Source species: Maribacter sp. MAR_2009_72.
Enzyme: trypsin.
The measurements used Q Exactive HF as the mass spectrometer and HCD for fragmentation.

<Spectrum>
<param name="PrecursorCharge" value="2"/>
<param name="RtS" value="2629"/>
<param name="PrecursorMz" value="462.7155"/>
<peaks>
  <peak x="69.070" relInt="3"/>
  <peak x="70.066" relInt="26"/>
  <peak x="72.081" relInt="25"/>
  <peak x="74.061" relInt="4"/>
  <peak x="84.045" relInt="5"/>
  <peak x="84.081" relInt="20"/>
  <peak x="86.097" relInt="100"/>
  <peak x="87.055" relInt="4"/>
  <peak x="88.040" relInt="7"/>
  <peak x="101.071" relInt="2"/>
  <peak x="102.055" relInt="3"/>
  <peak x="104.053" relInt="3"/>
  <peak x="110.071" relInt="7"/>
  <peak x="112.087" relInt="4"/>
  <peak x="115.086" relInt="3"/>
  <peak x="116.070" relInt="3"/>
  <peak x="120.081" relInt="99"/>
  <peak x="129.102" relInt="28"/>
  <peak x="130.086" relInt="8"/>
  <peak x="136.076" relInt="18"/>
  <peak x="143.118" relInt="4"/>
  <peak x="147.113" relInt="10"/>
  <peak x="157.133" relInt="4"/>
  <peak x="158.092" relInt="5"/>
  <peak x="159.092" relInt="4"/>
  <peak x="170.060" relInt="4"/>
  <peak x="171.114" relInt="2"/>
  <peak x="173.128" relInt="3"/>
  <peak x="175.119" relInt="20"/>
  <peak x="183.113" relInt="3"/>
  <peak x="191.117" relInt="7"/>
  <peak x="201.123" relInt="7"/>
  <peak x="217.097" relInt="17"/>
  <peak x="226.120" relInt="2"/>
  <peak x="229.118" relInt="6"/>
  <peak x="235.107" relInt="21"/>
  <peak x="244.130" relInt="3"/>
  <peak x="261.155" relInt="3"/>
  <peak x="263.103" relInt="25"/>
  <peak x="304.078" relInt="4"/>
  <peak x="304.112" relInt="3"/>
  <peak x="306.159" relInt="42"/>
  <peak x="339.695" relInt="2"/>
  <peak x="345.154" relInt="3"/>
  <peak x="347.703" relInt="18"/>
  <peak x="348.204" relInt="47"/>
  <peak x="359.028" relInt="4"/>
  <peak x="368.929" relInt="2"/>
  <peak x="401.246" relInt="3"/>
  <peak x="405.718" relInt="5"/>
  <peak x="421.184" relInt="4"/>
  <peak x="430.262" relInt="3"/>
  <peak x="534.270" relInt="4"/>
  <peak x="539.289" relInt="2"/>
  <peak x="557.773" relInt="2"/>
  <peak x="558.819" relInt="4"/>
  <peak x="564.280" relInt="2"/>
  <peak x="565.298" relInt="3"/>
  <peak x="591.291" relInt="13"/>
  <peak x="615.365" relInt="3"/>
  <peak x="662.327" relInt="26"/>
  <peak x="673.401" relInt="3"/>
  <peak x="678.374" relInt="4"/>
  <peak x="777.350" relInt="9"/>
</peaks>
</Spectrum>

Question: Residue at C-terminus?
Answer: Arginine (R)

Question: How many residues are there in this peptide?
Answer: Its length is 8 residues.

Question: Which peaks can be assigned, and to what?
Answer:
m/z 86.097: imm(L/I)
m/z 88.040: imm(D)
m/z 104.053: imm(M)
m/z 112.087: imm(R-NH3)
m/z 120.081: imm(F)
m/z 143.118: int. GL-CO
m/z 158.092: y1-NH3
m/z 171.114: int. GL
m/z 175.119: y1
m/z 201.123: int. LD-CO
m/z 229.118: int. LD
m/z 235.107: a2
m/z 263.103: b2
m/z 306.159: y2
m/z 421.184: y3
m/z 534.270: y4
m/z 591.291: y5
m/z 662.327: y6
m/z 777.350: y7

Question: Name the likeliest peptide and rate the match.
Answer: FDAGLDMR, probability 99%